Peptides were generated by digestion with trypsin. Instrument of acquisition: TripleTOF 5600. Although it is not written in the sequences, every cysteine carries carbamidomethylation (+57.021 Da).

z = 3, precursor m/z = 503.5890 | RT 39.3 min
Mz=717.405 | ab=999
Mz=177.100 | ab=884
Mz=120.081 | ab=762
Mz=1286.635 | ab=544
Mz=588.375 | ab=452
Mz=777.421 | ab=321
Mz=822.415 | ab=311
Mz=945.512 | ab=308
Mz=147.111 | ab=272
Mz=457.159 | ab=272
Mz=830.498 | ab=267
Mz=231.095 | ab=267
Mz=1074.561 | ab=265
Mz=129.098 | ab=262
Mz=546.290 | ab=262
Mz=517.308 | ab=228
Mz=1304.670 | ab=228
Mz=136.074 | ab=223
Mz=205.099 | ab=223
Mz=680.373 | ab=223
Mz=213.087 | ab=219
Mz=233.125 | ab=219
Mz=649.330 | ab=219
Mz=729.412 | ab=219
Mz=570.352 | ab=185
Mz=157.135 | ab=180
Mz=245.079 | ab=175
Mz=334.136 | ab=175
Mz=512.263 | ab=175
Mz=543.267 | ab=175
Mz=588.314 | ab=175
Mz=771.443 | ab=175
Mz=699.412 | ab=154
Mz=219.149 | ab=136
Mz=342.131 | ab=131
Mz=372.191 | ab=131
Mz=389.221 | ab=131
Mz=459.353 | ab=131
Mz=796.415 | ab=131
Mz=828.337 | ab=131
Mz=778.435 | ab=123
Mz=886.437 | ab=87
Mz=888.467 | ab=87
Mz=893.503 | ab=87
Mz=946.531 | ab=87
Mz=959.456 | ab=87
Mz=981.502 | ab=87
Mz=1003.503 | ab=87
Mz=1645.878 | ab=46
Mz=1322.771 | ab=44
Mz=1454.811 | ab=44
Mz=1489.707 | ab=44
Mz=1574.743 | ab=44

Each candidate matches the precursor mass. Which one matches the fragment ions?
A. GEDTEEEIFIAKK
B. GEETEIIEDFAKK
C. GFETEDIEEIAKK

The answer is C.

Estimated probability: 99%
Peak assignments:
  147.111 y1
  588.375 y5
  717.405 y6
  830.498 y7
  945.512 y8
  1074.561 y9
  588.314 y10 2+
  1304.670 y11
  205.099 b2
  334.136 b3
  570.352 y5-H2O
  699.412 y6-H2O
  1286.635 y11-H2O
  177.100 a2
  213.087 int ET-H2O
  231.095 int ET
  120.081 F immonium